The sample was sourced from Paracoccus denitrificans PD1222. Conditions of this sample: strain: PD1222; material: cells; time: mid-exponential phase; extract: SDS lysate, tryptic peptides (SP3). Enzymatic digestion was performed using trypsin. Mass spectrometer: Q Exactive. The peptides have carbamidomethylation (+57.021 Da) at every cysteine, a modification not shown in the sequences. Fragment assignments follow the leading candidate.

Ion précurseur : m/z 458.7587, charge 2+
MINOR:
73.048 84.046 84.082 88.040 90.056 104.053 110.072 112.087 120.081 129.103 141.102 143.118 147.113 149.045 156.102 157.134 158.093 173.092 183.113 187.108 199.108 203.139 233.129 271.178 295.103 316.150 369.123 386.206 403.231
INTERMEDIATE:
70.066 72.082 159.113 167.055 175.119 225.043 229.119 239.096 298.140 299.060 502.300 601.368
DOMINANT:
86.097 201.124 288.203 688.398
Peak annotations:
175.12 → y1+
288.20 → y2+
403.23 → y3+
502.30 → y4+
601.37 → y5+
688.40 → y6+
229.12 → b2+
316.15 → b3+
158.09 → y1-NH3+
271.18 → y2-NH3+
386.21 → y3-NH3+
298.14 → b3-H2O+
88.04 → a1+
201.12 → a2+
159.11 → SV-CO internal
187.11 → SV internal
72.08 → imm V
86.10 → imm L/I
112.09 → imm R-NH3
Likeliest peptide: DISVVDLR (99%)
Modifications: none
Chemical formula: C39H69N11O14
Calculated mass: 915.5025 Da
Matched intensity: 76%
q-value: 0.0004
Protein's organism: Paracoccus denitrificans
Measured neutral mass: 915.503 Da
Order taken from the database: D1-I2